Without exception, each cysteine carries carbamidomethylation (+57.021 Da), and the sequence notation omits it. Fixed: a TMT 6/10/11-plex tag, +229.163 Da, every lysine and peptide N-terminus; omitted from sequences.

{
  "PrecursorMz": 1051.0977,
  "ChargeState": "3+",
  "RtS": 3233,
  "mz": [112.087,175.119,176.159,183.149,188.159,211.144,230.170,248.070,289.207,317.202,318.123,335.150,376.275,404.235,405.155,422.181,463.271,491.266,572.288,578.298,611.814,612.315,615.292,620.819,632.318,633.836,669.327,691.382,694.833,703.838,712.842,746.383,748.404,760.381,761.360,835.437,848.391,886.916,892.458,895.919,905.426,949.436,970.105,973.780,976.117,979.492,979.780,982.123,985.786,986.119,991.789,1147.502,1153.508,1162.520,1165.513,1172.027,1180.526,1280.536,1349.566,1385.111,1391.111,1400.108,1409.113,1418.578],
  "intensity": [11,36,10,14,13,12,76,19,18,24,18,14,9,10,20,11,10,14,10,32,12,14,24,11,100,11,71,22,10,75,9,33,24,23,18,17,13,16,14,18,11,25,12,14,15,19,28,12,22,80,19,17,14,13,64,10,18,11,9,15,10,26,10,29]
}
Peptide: SSSSLGSGSSRDS[+79.9663]ISS[+79.9663]DSETSEPLSCR
Probability: 65%
Lower-ranked matches: SSSSLGSGSSRDSIS[+79.9663]S[+79.9663]DSETSEPLSCR 15%; SSSSLGSGSSRDS[+79.9663]IS[+79.9663]SDSETSEPLSCR 10%
Protein match: Lysine-specific demethylase 4A (KDM4A, O75164)
Observed mass: 3150.271 Da
Ion assignments for the leading candidate: {"y5": 632.318, "whole tag": 230.170, "b13-H3PO4 2+": 703.838, "b12 2+": 669.327, "y10": 1165.513, "y1": 175.119, "b4": 578.298, "y8": 949.436, "b6": 748.404, "b1": 317.202, "y5-NH3": 615.292, "b14-H3PO4 2+": 760.381, "b5": 691.382, "y3-NH3": 405.155, "b9": 979.492, "int. SC": 248.070, "y6": 761.360, "a1": 289.207, "y2-NH3": 318.123, "y10-H2O": 1147.502, "b7": 835.437, "b11 2+ M+1": 612.315, "b3": 491.266, "y2": 335.150, "int. PL-CO": 183.149, "b8": 892.458, "y7": 848.391, "int. PL": 211.144, "b11 2+": 611.814, "imm R-NH3": 112.087, "y3": 422.181, "y11": 1280.536, "a3": 463.271, "b2": 404.235, "y12-H3PO4": 1349.566}

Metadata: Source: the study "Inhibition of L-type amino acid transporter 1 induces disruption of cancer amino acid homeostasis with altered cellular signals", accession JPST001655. Sample origin: Homo sapiens. Protease used: trypsin. MS/MS acquired on Q Exactive.